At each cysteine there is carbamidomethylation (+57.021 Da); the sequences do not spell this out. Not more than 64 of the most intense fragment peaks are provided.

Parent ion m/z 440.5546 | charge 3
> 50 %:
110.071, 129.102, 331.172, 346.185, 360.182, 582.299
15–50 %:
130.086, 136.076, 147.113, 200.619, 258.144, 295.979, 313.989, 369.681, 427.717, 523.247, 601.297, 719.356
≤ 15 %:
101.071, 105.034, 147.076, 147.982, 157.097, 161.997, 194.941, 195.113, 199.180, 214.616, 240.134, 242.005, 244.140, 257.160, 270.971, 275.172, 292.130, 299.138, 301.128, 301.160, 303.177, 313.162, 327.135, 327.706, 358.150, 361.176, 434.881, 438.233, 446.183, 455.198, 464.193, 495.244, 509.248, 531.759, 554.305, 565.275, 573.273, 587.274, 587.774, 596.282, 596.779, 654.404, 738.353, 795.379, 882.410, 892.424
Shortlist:
1. RSSPPGHYYQK (prob. 99%)
Modified residues: none
Theoretical neutral mass: 1318.6418 Da
Precursor error: +0.1 ppm
Share of listed intensity explained: 75%
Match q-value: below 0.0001
Order not shown by the fragments: R1-S2
Peak assignments: 147.113 y1; 275.172 y2; 438.233 y3; 601.297 y4; 738.353 y5; 369.681 y5++; 795.379 y6; 892.424 y7; 495.244 y8++; 244.140 b2; 331.172 b3; 214.616 b4++; 582.299 b6; 719.356 b7; 360.182 b7++; 523.247 b9++; 587.274 b10++; 129.102 y1-H2O; 130.086 y1-NH3; 257.160 y2-H2O; 258.144 y2-NH3; 573.273 y10-H2O++; 313.162 b3-H2O; 565.275 b6-NH3; 303.177 a3; 554.305 a6; 434.881 precursor-NH3+++; 195.113 PP internal; 292.130 YQ internal; 299.138 YY-CO internal; 301.128 HY internal; 327.135 YY internal; 358.150 GHY internal; 464.193 HYY internal; 101.071 immonium Q; 110.071 immonium H; 136.076 immonium Y; 587.774 b10++ 13C

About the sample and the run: Species listed for the study: Homo sapiens and Mus musculus. Proteolytic enzyme: trypsin. The instrument in this experiment was Q Exactive.